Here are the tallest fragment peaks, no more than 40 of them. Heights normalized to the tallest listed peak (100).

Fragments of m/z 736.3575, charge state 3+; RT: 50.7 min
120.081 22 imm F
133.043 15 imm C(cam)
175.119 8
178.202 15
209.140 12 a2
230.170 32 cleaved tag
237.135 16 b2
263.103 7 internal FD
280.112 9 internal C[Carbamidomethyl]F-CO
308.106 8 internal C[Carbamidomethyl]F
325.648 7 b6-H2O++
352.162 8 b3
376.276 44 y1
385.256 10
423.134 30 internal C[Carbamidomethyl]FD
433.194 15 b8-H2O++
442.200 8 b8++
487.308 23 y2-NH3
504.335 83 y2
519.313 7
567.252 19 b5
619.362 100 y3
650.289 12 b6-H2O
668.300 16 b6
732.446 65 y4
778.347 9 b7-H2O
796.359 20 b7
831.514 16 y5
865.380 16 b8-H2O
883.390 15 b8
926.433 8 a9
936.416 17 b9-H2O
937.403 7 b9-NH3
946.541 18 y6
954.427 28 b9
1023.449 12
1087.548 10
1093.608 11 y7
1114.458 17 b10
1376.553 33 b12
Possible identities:
1. HVDTNTQSAC[Carbamidomethyl]FDVIDQK[TMT6plex] | secure, 99%
Mods: carbamidomethylation on C10 and a TMT 6/10/11-plex tag on K17
Chemical formula: C90[13C]4H148N25[15N]O33S
Monoisotopic mass: 2206.0527 Da
Precursor mass error: -0.9 ppm
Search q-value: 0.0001
Organism: Mus musculus
Order not shown by the fragments: H1-V2, T4-N5

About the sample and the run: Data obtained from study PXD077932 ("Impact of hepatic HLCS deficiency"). This one is from Mus musculus. Sample conditions: run type: fraction series; material: liver; genotype: Hlcs floxed; time: 24 h fasted; tmt mix: eGFP-injected control and iCre-injected Hlcs liver knockout; fraction: 10. Digestion protease: trypsin. Acquisition details: instrument Orbitrap Fusion Lumos, fragmentation HCD.